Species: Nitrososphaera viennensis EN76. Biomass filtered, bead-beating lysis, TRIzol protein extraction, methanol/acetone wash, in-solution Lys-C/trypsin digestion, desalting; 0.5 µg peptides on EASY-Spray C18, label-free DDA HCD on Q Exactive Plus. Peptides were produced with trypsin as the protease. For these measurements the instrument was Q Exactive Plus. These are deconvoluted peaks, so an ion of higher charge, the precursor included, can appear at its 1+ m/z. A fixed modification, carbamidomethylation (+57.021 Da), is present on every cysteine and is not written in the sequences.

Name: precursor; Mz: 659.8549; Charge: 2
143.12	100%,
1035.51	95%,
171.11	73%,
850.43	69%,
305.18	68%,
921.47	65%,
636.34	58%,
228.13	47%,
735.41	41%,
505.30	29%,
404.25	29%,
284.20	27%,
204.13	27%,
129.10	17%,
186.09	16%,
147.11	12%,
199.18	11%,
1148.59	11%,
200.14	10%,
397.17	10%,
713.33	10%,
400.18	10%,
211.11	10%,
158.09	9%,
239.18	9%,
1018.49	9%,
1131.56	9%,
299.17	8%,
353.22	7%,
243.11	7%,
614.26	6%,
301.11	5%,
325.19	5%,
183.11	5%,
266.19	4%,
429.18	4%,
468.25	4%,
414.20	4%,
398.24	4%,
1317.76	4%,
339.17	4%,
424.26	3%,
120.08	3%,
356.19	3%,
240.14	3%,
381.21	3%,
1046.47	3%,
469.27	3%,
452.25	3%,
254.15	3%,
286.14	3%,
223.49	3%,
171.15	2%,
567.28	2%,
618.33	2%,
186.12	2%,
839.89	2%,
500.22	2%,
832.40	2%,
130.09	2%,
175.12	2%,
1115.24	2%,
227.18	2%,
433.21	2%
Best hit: GLLNADVMTVTGK
Match confidence: high, 99%
Mods: none
Molecular formula: C56H99N15O19S
Monoisotopic mass: 1317.6962 Da
Precursor error: -0.8 ppm
Matched intensity: 88%
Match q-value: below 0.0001
Source protein: Dihydroxy-acid dehydratase (ilvD, A0A060HN71)
Organism: Nitrososphaera viennensis
Measured neutral mass: 1317.695 Da
Annotation: y1+ = 147.11; y2+ = 204.13; y3+ = 305.18; y4+ = 404.25; y5+ = 505.30; y6+ = 636.34; y7+ = 735.41; y8+ = 850.43; y9+ = 921.47; y10+ = 1035.51; y11+ = 1148.59; b2+ = 171.11; b3+ = 284.20; b4+ = 398.24; b5+ = 469.27; y1-H2O+ = 129.10; y1-NH3+ = 130.09; y2-H2O+ = 186.12; y6-H2O+ = 618.33; y10-NH3+ = 1018.49; y11-NH3+ = 1131.56; b3-H2O+ = 266.19; b4-NH3+ = 381.21; b5-NH3+ = 452.25; b6-NH3+ = 567.28; a2+ = 143.12; internal-NA-CO = 158.09; internal-NA = 186.09; internal-LL-CO = 199.18; internal-LN-CO = 200.14; internal-LL = 227.18; internal-LN = 228.13; internal-ADV = 286.14; internal-LNA = 299.17; internal-NAD = 301.11; internal-NADV = 400.18; internal-LNAD = 414.20; internal-MTVT = 433.21